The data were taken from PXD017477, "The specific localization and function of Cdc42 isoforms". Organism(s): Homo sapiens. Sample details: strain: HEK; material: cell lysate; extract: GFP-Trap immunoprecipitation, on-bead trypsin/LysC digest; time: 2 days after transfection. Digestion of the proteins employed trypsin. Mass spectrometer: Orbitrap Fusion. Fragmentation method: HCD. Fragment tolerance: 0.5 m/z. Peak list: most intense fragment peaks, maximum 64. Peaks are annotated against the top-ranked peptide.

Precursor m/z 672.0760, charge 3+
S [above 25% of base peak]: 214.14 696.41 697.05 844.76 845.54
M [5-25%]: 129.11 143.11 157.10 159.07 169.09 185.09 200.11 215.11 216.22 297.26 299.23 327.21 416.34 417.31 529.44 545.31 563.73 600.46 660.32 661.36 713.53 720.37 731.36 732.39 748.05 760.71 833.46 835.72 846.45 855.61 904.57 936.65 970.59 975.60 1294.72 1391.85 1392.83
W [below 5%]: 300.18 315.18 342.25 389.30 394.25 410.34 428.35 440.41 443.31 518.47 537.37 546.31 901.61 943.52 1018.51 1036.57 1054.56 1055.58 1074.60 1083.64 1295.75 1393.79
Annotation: {"844.76": "y16²⁺", "214.14": "b3", "696.41": "y13²⁺", "129.11": "y1-H2O", "143.11": "b2", "1391.85": "y13", "1392.83": "y13 iso1", "299.23": "a4", "563.73": "y16³⁺", "760.71": "y14²⁺", "600.46": "y5", "327.21": "b4", "720.37": "b8", "713.53": "y6", "835.72": "y16-H2O²⁺", "416.34": "y3", "855.61": "y8", "936.65": "y18²⁺", "529.44": "y4", "1294.72": "y12", "970.59": "y9", "1295.75": "y12 iso1", "428.35": "y8²⁺", "1083.64": "y10"}
Best hit: AAALPAKPPNLDAALALLRK (confidence 99%)
Mods: none
Molecular formula: C92H160N26O24
Mass error: -1.8 ppm
Share of listed intensity explained: 59%
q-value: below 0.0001
From protein: Protein FAM89A (FAM89A, Q96GI7)
Location: 76-95
Taxon: Homo sapiens
Observed mass: 2013.206 Da